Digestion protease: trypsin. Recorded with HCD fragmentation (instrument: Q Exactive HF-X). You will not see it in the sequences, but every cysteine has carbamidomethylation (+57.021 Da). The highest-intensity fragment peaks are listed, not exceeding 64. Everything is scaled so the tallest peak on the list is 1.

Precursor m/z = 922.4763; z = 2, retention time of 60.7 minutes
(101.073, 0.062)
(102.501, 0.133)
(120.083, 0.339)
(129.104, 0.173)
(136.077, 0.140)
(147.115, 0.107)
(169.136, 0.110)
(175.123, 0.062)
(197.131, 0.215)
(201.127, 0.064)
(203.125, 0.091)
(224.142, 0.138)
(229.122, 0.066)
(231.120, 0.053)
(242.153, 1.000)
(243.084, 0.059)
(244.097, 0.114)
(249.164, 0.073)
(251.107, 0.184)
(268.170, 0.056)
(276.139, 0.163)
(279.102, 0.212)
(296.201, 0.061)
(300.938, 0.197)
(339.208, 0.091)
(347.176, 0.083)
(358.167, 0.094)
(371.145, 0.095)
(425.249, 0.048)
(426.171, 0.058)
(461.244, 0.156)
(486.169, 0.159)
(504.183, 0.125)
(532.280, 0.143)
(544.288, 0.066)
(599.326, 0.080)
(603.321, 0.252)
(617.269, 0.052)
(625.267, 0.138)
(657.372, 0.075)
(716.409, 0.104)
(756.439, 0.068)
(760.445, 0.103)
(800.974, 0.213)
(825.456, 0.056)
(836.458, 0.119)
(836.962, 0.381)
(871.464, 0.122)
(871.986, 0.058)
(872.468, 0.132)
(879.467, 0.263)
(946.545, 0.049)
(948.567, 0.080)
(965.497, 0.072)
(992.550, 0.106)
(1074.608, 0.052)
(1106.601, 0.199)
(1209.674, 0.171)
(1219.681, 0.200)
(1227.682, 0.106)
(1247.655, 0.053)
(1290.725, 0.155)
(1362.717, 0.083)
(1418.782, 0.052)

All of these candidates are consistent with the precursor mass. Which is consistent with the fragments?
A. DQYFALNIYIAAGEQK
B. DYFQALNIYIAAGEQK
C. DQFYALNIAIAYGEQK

Option B, DYFQALNIYIAAGEQK.

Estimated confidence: 99%
Identified fragments:
ion	m/z
y1	147.115
y4	461.244
y5	532.280
y6	603.321
y7	716.409
y8	879.467
y9	992.550
y10	1106.601
y11	1219.681
y12	1290.725
y13	1418.782
b2	279.102
b3	426.171
b5	625.267
b8	965.497
y1-H2O	129.104
a2	251.107
internal-FQA	347.176
Q immonium	101.073
F immonium	120.083
Y immonium	136.077